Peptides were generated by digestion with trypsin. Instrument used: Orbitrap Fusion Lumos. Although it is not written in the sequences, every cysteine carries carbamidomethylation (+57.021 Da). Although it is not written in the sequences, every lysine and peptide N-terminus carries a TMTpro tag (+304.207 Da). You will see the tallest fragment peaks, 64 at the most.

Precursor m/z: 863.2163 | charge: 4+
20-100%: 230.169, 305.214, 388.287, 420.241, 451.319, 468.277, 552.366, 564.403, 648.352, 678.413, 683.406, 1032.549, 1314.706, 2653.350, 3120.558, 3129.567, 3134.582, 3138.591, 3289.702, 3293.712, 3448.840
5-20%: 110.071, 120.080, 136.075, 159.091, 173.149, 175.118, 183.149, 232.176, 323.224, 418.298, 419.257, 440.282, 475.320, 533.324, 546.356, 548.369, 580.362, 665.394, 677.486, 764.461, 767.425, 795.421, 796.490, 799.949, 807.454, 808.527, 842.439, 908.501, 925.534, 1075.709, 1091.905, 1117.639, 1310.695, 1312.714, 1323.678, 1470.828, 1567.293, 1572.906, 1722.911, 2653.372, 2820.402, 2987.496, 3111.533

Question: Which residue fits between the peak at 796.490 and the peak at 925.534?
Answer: Taking the difference yields 129.044, in agreement with glutamate (E), residue mass 129.043.

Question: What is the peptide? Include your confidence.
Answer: DIDFLKEEEHDRFLEEIMTK (prob. 99%)

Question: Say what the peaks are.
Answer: H immonium (110.071), F immonium (120.080), intact tag (305.214), b1 (420.241), y1 (451.319), b2 (533.324), y2 (552.366), b3 (648.352), y3-H2O (665.394), y3 (683.406), a4 (767.425), b4 (795.421), y4 (796.490), b8^2 (799.949), b15^3 (842.439), b5 (908.501), y5 (925.534), y9 (1470.828), y11 (1722.911)

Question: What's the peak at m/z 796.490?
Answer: You are looking at y4 at m/z 796.490, which corresponds to the last 4 residues (IMTK), charge 1+.

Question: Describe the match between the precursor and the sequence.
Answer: Calculated m/z: 863.2165; error: -0.3 ppm.

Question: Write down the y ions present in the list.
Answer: y1, y2, y3, y4, y5, y9 and y11.

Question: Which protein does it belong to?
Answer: Inosine-5'-monophosphate dehydrogenase 2 (Impdh2, P24547), residues 162 to 181.